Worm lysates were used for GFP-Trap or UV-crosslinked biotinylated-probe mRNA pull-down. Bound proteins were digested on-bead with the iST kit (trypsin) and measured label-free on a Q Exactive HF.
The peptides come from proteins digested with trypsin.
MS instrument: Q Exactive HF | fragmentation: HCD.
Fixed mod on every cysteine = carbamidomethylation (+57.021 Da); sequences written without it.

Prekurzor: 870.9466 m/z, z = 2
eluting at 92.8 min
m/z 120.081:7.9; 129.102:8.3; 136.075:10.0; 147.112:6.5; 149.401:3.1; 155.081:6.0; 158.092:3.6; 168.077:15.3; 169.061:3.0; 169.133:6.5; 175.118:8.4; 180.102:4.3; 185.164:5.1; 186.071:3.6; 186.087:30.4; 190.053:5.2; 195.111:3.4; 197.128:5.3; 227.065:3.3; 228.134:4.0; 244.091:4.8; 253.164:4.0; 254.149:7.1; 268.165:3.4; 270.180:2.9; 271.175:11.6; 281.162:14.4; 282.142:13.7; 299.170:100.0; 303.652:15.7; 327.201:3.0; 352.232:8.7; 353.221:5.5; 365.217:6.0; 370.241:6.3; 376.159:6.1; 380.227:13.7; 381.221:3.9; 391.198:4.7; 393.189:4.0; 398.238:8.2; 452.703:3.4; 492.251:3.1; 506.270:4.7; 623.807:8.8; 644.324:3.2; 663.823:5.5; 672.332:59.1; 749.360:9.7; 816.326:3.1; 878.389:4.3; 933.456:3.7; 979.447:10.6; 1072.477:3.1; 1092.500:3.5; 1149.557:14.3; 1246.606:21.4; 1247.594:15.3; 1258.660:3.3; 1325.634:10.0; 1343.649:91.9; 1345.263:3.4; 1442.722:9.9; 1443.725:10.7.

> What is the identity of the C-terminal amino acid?
Arginine, written R.

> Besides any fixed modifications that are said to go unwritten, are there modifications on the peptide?
Yes, the peptide is modified: dioxidation on W14.

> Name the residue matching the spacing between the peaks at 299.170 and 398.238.
The separation is 99.068, consistent with valine (V) at residue mass 99.068.

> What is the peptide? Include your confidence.
QGIVPPGLTENELW[+31.9898]R
Estimated probability: 90%

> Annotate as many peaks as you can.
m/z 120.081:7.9 unassigned; 129.102:8.3 unassigned; 136.075:10.0 unassigned; 147.112:6.5 unassigned; 149.401:3.1 unassigned; 155.081:6.0 int PG; 158.092:3.6 a2; 168.077:15.3 b2-H2O; 169.061:3.0 b2-NH3; 169.133:6.5 int VP-CO; 175.118:8.4 y1; 180.102:4.3 unassigned; 185.164:5.1 unassigned; 186.071:3.6 unassigned; 186.087:30.4 b2; 190.053:5.2 unassigned; 195.111:3.4 int PP; 197.128:5.3 int VP; 227.065:3.3 unassigned; 228.134:4.0 unassigned; 244.091:4.8 int EN; 253.164:4.0 unassigned; 254.149:7.1 unassigned; 268.165:3.4 int PGL; 270.180:2.9 int GIV; 271.175:11.6 a3; 281.162:14.4 b3-H2O; 282.142:13.7 b3-NH3; 299.170:100.0 b3; 303.652:15.7 unassigned; 327.201:3.0 unassigned; 352.232:8.7 unassigned; 353.221:5.5 unassigned; 365.217:6.0 int PPGL; 370.241:6.3 a4; 376.159:6.1 y2-NH3; 380.227:13.7 b4-H2O; 381.221:3.9 unassigned; 391.198:4.7 unassigned; 393.189:4.0 y2; 398.238:8.2 b4; 452.703:3.4 unassigned; 492.251:3.1 unassigned; 506.270:4.7 y3; 623.807:8.8 y10++; 644.324:3.2 unassigned; 663.823:5.5 y11-NH3++; 672.332:59.1 y11++; 749.360:9.7 y5; 816.326:3.1 unassigned; 878.389:4.3 y6; 933.456:3.7 unassigned; 979.447:10.6 y7; 1072.477:3.1 unassigned; 1092.500:3.5 unassigned; 1149.557:14.3 y9; 1246.606:21.4 y10; 1247.594:15.3 unassigned; 1258.660:3.3 unassigned; 1325.634:10.0 y11-H2O; 1343.649:91.9 y11; 1345.263:3.4 unassigned; 1442.722:9.9 y12; 1443.725:10.7 y12 13C.

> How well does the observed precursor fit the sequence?
Using the theoretical m/z of 870.9494, one obtains an error of -3.2 ppm.

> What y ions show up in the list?
y1, y2, y3, y5, y6, y7, y9, y10, y11 and y12.

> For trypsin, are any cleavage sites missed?
It has none.

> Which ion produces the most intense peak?
The identity of the m/z 299.170 peak is b3: the first 3 residues (QGI), charge 1+.